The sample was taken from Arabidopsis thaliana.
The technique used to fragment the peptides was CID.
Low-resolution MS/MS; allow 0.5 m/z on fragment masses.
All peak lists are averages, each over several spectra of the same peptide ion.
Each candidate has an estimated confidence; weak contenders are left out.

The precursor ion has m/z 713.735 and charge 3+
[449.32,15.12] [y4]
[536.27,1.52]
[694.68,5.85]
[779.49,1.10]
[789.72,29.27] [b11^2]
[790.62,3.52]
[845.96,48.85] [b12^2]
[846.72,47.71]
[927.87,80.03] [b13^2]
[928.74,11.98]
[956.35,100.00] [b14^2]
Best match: [iTRAQ8plex]-GVNWTSIRPVYIYGPL
Estimated confidence: highly likely
Mods: an iTRAQ 8-plex tag on the N-terminus; Elemental formula: C95[13C]7H155N24[15N]O25; Monoisotopic mass: 2138.1831 Da; Cleavages seen: 4 of 15; Organism: Arabidopsis thaliana; Order not shown by the fragments: G1-Y11, P15-L16